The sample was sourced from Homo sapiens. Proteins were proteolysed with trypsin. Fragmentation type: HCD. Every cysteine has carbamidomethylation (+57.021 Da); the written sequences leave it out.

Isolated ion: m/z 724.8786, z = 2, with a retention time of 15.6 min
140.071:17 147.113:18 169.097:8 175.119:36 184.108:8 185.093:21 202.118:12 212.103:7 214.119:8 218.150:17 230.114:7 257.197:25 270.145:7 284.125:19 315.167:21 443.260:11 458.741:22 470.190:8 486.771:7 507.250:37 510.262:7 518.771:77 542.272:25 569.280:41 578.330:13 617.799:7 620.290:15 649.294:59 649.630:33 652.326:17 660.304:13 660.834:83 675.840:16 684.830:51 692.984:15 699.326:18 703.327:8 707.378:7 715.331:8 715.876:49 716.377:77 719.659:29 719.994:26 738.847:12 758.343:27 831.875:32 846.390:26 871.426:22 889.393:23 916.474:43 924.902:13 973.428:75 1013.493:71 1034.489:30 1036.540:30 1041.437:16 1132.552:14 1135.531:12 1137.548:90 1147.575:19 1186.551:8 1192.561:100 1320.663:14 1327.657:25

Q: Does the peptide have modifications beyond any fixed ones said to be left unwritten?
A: No modifications to list.

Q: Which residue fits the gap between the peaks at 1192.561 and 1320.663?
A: The residue matching the gap of 128.102 is lysine (K), residue mass 128.095.

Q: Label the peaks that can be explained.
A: 175.12 [y1]; 257.20 [b2]; 510.26 [b9-NH3++]; 518.77 [b9++]; 542.27 [y4]; 578.33 [b5]; 660.83 [y11++]; 715.88 [parent-H2O++]; 716.38 [parent-H2O++ isotope]; 758.34 [y6]; 871.43 [y7]; 1034.49 [y8]; 1036.54 [b9]; 1135.53 [y9]; 1192.56 [y10]; 1320.66 [y11]

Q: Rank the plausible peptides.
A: {"KKGTYLTDETHR": "99%"}

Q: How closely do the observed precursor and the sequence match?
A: The deviation from the calculated m/z of 724.8782 is +0.5 ppm.

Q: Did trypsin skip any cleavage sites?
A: 2, C-terminal to K1 and K2.

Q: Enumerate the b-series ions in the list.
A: b2, b5 and b9.